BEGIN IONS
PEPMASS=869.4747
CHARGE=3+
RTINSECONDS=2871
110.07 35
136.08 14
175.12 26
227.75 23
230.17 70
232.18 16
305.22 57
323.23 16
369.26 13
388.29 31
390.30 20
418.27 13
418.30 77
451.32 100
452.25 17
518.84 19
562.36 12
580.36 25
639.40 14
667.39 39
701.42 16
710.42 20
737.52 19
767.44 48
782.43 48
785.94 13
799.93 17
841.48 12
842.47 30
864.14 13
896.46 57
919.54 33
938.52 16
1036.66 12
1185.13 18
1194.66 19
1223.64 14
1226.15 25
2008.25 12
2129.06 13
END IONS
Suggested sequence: (tmtpro)-K(tmtpro)LGEM(ox)WNNLNDSEK(tmtpro) [very strong]
Modifications: a TMTpro tag on the N-terminus, a TMTpro tag on K1, oxidation on M5 and a TMTpro tag on K14 | Explained intensity: 37% | Backbone bonds with an ion: 7 of 13 | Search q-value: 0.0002 | From protein: High mobility group protein B3 (HMGB3, O15347) | Location: 126-139 | Measured neutral mass: 2605.402 Da
Assigned peaks:
cleaved tag: 305.22
b1++: 369.26
y1+: 451.32
b4++: 518.84
y2-H2O+: 562.36
y2+: 580.36
y3+: 667.39
b1+: 737.52
y4+: 782.43
y5+: 896.46
b4+: 1036.66

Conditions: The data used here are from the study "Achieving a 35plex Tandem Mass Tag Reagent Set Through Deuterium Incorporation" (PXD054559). The material is from Homo sapiens. Sample details: material: cells. Proteolysis: trypsin. MS2 fragmentation method: HCD.